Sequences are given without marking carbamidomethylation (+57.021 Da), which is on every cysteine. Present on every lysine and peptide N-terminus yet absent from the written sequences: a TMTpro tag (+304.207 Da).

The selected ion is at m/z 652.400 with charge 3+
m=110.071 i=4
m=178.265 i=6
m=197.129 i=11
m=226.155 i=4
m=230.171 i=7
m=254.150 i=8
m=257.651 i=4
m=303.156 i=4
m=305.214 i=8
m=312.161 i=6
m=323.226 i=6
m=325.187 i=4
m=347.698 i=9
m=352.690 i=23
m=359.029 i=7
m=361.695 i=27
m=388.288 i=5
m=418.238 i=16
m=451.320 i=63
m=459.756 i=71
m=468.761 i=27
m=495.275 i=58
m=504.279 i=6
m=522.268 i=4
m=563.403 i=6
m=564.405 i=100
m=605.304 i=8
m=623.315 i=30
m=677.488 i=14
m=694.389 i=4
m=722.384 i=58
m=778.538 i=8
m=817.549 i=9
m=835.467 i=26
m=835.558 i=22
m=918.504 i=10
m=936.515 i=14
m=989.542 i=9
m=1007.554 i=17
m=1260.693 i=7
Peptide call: GCTVLTALGTILK
Est. probability: 0.99
Also possible: n/a
Modifications: only the fixed ones
Explained intensity: 56%
From protein: Myoglobin (Mb, P04247)
Location: 66-78
Species: Mus musculus
Precursor neutral mass: 1954.178 Da
Peptide ends: one end was not made by the enzyme
Peaks accounted for: 564.41 is y2, 451.32 is y1, 722.38 is b4, 623.32 is b3, 835.47 is b5, 835.56 is y5, 1007.55 is b7, 936.52 is b6, 677.49 is y3, 918.50 is b6-H2O, 817.55 is y5-H2O, 989.54 is b7-H2O, 605.30 is b3-H2O, 778.54 is y4, 305.21 is intact tag, 1260.69 is b10-H2O, 522.27 is b2, 694.39 is a4

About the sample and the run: The sample was taken from Mus musculus. Experimental condition: material: heart. For digestion, trypsin was used. Instrument and fragmentation method: Orbitrap Fusion Lumos, HCD.